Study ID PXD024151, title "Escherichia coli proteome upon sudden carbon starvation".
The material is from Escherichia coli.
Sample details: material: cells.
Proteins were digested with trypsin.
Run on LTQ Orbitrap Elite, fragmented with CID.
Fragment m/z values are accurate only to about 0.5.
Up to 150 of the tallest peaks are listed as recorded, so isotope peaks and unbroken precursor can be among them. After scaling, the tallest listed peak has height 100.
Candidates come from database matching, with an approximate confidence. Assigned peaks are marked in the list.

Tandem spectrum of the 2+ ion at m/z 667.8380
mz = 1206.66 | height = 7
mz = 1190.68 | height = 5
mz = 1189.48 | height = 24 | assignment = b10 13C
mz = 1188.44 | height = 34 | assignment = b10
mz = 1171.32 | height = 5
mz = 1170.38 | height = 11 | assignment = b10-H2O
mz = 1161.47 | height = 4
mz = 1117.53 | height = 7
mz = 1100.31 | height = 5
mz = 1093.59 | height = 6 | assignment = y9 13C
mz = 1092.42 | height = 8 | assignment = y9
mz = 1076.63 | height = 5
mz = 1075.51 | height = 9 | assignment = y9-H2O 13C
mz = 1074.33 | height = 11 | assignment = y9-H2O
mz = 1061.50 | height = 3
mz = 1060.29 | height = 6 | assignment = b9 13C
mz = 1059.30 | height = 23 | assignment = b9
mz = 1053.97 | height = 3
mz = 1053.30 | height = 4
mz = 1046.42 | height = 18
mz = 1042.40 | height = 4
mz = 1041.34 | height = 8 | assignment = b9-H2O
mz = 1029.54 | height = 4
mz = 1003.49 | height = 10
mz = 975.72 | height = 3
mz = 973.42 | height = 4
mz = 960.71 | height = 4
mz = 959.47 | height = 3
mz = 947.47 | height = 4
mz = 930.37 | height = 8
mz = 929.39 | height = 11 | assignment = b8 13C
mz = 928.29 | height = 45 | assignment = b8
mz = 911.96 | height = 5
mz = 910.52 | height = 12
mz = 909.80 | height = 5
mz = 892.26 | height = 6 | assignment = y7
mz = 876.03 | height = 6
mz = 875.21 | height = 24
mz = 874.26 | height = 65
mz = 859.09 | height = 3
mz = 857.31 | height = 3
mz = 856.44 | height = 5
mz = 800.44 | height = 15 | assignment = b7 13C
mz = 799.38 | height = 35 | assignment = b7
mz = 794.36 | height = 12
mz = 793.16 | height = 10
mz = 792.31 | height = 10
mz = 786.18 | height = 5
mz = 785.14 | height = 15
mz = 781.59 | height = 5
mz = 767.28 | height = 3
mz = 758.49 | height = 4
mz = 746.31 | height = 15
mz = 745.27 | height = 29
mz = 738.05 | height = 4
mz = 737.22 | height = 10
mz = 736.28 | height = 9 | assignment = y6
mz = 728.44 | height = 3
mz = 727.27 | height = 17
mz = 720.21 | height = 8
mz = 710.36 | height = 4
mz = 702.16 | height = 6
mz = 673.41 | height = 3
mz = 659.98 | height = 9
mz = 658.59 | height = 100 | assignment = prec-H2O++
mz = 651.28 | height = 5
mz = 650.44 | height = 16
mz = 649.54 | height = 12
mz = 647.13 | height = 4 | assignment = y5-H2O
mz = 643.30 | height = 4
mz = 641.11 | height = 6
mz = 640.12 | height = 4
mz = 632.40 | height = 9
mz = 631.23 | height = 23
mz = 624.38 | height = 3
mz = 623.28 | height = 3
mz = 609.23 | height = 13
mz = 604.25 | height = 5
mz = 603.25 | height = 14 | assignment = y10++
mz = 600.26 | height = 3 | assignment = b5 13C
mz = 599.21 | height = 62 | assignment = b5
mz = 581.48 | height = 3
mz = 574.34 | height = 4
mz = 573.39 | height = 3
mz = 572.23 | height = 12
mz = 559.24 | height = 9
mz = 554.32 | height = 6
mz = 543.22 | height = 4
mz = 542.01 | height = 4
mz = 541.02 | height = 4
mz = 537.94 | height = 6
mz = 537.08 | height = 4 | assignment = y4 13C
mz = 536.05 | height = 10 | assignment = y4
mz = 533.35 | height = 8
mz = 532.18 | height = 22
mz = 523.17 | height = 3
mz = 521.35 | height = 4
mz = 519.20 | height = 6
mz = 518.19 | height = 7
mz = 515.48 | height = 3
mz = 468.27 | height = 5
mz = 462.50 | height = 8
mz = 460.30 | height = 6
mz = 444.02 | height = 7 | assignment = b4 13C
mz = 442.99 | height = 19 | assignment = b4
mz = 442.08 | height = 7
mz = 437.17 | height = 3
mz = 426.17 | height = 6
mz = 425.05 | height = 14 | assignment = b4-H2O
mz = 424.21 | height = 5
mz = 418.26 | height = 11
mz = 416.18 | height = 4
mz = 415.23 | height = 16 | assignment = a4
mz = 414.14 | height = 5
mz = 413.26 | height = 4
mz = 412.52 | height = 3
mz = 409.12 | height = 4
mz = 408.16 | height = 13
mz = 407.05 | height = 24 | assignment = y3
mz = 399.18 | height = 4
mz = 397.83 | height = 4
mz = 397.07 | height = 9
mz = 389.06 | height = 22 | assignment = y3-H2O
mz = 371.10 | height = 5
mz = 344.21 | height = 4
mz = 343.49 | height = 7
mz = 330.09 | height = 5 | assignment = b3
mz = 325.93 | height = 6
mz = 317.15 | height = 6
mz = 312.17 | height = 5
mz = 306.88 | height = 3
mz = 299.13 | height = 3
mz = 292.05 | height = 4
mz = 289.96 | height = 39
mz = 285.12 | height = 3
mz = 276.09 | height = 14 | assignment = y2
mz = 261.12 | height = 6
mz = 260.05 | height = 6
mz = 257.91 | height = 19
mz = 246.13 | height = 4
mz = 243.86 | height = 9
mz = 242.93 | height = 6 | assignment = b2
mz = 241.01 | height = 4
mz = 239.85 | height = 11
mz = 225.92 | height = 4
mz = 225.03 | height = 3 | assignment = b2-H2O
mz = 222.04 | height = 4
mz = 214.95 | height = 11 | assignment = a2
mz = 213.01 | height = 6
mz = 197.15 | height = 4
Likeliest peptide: EISLRAEEMEK (prob. 0.99)
PTMs: none | Monoisotopic mass: 1333.6548 Da | Precursor error: +5.0 ppm | Explained intensity: 40% | Backbone bonds with an ion: 9 of 10 | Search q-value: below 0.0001 | Protein match: Recombination-associated protein RdgC (rdgC, Q8XEA1) | Protein positions: 15-25 | Species: Escherichia coli | Observed mass: 1333.661 Da